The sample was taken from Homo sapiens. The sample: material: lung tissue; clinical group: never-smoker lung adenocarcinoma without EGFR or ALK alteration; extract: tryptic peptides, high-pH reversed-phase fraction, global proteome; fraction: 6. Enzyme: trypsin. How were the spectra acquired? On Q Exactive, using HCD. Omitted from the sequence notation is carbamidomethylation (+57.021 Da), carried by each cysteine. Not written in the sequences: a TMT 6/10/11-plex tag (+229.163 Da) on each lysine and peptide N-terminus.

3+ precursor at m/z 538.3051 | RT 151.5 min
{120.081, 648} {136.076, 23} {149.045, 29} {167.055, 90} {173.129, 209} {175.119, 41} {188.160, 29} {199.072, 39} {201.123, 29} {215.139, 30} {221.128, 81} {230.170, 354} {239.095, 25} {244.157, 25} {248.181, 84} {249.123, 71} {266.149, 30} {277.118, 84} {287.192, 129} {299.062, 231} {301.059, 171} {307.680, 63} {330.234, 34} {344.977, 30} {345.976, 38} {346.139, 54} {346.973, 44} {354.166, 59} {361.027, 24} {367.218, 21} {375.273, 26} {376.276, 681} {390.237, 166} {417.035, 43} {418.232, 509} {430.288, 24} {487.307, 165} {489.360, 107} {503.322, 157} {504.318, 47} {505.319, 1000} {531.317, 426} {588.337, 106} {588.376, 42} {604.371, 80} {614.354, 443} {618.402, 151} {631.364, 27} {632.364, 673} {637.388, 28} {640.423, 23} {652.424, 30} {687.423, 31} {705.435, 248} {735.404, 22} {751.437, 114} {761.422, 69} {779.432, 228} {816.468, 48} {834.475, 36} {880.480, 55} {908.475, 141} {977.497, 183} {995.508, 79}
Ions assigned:
376.276 y(1) +K
505.319 y(2) +E
618.402 y(3) +I
705.435 y(4) +S
834.475 y(5) +E
287.192 b(1) +G
418.232 b(2) +M
531.317 b(3) +I
632.364 b(4) +T
779.432 b(5) +F
908.475 b(6) +E
995.508 b(7) +S
487.307 y(2)-H2O
244.157 y(2)-H2O++
687.423 y(4)-H2O
816.468 y(5)-H2O
614.354 b(4)-H2O
761.422 b(5)-H2O
977.497 b(7)-H2O
390.237 a(2)
503.322 a(3)
604.371 a(4)
751.437 a(5)
880.480 a(6)
173.129 internal SI-CO
201.123 internal SI
215.139 internal IT
221.128 internal TF-CO
249.123 internal TF
277.118 internal FE
120.081 immonium F
230.170 whole tag
Top candidate: GMITFESIEK
Confidence in the match: secure
PTMs: only the fixed ones
Formula: C67[13C]8H123N13[15N]2O21S
Calculated mass: 1611.8948 Da
Mass error: -0.8 ppm
Backbone bonds with an ion: 9 of 9
Protein's organism: Homo sapiens
Neutral mass: 1611.893 Da
Order taken from the database: none